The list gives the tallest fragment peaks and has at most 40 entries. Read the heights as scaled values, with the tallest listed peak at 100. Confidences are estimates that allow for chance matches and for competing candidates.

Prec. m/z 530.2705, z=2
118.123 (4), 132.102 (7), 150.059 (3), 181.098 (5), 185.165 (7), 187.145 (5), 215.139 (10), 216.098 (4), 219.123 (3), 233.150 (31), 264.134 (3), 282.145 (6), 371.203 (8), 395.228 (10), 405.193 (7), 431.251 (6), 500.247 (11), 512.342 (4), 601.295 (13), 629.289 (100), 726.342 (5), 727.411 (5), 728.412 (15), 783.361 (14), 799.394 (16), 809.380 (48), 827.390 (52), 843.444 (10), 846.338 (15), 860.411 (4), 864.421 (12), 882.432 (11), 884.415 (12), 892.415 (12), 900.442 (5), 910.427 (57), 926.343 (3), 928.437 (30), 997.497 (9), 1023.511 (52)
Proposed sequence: RVDEEPTTL (0.99)
Modified residues: none
Chemical formula: C44H74N12O18
Calculated monoisotopic mass: 1058.5244 Da
Precursor error: +1.9 ppm
Share of listed intensity explained: 64%
Backbone bonds with an ion: 6 of 8
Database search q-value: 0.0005
Precursor neutral mass: 1058.526 Da
What each peak is:
118.123 4 unassigned
132.102 7 y1
150.059 3 unassigned
181.098 5 unassigned
185.165 7 unassigned
187.145 5 unassigned
215.139 10 y2-H2O
216.098 4 unassigned
219.123 3 unassigned
233.150 31 y2
264.134 3 unassigned
282.145 6 unassigned
371.203 8 b3
395.228 10 unassigned
405.193 7 b7-H2O^2
431.251 6 y4
500.247 11 b4
512.342 4 unassigned
601.295 13 a5
629.289 100 b5
726.342 5 b6
727.411 5 unassigned
728.412 15 unassigned
783.361 14 unassigned
799.394 16 a7
809.380 48 b7-H2O
827.390 52 b7
843.444 10 unassigned
846.338 15 unassigned
860.411 4 unassigned
864.421 12 unassigned
882.432 11 unassigned
884.415 12 unassigned
892.415 12 unassigned
900.442 5 a8
910.427 57 b8-H2O
926.343 3 unassigned
928.437 30 b8
997.497 9 unassigned
1023.511 52 unassigned

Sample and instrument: The sample analysed here came from Homo sapiens. Take into account that no protease digestion was applied to these peptides. Measured on Orbitrap Ascend.